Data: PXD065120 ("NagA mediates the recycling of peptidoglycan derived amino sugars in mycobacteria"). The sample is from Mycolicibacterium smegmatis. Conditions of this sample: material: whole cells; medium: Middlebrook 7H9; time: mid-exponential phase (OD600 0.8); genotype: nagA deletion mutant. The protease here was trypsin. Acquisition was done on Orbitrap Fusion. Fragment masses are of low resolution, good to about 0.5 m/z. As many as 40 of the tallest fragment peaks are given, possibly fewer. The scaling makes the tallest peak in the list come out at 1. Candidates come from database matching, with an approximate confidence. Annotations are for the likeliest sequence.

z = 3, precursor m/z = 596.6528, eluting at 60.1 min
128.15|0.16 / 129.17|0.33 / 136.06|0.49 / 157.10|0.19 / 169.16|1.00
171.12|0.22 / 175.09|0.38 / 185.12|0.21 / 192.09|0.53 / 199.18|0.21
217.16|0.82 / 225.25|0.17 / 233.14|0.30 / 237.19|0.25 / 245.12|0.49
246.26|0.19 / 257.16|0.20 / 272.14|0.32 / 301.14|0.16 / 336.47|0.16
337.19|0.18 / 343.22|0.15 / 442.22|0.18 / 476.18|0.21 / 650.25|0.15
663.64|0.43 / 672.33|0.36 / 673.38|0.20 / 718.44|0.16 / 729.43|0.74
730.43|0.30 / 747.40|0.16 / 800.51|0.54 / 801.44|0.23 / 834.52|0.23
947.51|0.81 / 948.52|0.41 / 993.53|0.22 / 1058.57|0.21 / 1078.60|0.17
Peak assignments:
y1 +R	175.09
y5	650.25
y7 +AI	834.52
y9 +SH	1058.57
y12^2 +PAV	663.64
y1-H2O	157.10
a2	237.19
imm Y	136.06
Peptide: YTPTPAVSHAILTFNR
Assignment confidence: probable
Molecular formula: C82H126N22O23
Calculated mass: 1786.9366 Da
Matched intensity: 18%
Cleavages seen: 5 of 15
Protein's organism: Mycolicibacterium smegmatis